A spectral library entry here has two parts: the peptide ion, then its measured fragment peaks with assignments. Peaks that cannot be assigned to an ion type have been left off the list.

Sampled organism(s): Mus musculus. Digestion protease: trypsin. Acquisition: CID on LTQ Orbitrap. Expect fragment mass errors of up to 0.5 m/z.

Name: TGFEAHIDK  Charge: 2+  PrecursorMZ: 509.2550
262.3, int 12 [y2]
306.2, int 7 [b3]
375.3, int 13 [y3]
430.2, int 63 [y7^2]
459.0, int 30 [y8^2]
495.4, int 3 [y4-NH3]
500.5, int 100 [p-H2O^2]
583.4, int 31 [y5]
584.4, int 8 [y5 isotope]
643.4, int 21 [b6]
712.4, int 45 [y6]
713.4, int 24 [y6 isotope]
756.4, int 23 [b7]
757.6, int 7 [b7 isotope]
853.5, int 4 [b8-H2O]
859.5, int 20 [y7]
860.5, int 9 [y7 isotope]
871.5, int 24 [b8]
872.4, int 14 [b8 isotope]
Est. probability: 0.99

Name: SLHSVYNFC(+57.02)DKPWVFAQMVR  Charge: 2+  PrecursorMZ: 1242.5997
506.3, int 10 [b5-H2O]
604.5, int 6 [y5]
669.5, int 5 [b6-H2O]
687.6, int 5 [b6]
751.6, int 30 [y6]
752.5, int 7 [y6 isotope]
850.6, int 7 [y7]
948.7, int 12 [b8]
949.7, int 6 [b8 isotope]
981.2, int 5 [y15^2]
1036.5, int 4 [y8]
1074.1, int 18 [y17^2]
1108.6, int 5 [b9]
1133.7, int 100 [y9]
1134.6, int 70 [y9 isotope]
1142.8, int 42 [y18^2]
1205.7, int 7 [b10-H2O]
1206.6, int 12 [b10-NH3]
1223.6, int 47 [b10]
1261.8, int 76 [y10]
1262.8, int 58 [y10 isotope]
1334.8, int 7 [b11-NH3]
1351.6, int 32 [b11]
1352.7, int 11 [b11 isotope]
1376.8, int 7 [y11]
1536.9, int 21 [y12]
1634.9, int 5 [b13]
1683.9, int 13 [y13]
1684.8, int 13 [y13 isotope]
1733.8, int 10 [b14]
1798.0, int 12 [y14]
1943.9, int 8 [y15-NH3]
1945.0, int 10 [y15-NH3 isotope]
1961.0, int 21 [y15]
1962.0, int 22 [y15 isotope]
Est. probability: 0.99

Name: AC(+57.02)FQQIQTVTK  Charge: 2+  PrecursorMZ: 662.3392
232.1, int 13 [b2]
248.3, int 11 [y2]
379.3, int 10 [b3]
448.4, int 54 [y4]
547.0, int 43 [y9^2]
576.4, int 79 [y5]
577.5, int 21 [y5 isotope]
635.5, int 47 [b5]
653.2, int 100 [p-H2O^2]
689.5, int 59 [y6]
690.5, int 13 [y6 isotope]
748.5, int 48 [b6]
749.5, int 19 [b6 isotope]
817.6, int 45 [y7]
818.6, int 29 [y7 isotope]
876.5, int 29 [b7]
945.7, int 39 [y8]
946.7, int 13 [y8 isotope]
1076.6, int 35 [b9]
1077.7, int 11 [b9 isotope]
1092.7, int 78 [y9]
1093.7, int 27 [y9 isotope]
1177.7, int 12 [b10]
Est. probability: 0.99